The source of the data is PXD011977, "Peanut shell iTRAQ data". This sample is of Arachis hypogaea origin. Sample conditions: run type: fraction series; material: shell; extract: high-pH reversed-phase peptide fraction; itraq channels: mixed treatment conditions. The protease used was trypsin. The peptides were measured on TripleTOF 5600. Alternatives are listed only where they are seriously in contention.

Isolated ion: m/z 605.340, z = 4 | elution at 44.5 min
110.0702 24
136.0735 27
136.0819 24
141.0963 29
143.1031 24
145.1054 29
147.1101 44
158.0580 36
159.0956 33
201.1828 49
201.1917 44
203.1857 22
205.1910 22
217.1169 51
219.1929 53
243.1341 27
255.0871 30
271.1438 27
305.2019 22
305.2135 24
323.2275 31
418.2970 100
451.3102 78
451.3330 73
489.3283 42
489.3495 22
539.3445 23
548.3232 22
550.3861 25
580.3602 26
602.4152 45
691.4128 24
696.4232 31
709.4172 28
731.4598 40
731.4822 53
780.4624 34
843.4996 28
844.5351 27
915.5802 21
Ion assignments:
451.3102  y1 +K(itraq8)
580.3602  y2 +E
418.2970  b1 +(itraq8)-I
489.3283  b2 +A
602.4152  b3 +L
731.4598  b4 +E
844.5351  b5 +L
915.5802  b6 +A
305.2135  whole tag
Interpretation: (itraq8)-IALELAQNLNDPIEEK(itraq8) 99%
Formula: C93[13C]14H180N26[15N]2O34 | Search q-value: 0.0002 | Protein: Protein FLUORESCENT IN BLUE LIGHT (DS421_19g643600, A0A6B9V615) | Position in protein: 247-262 | Species: Arachis hypogaea | Neutral mass: 2417.331 Da | Order taken from the database: Q7-E14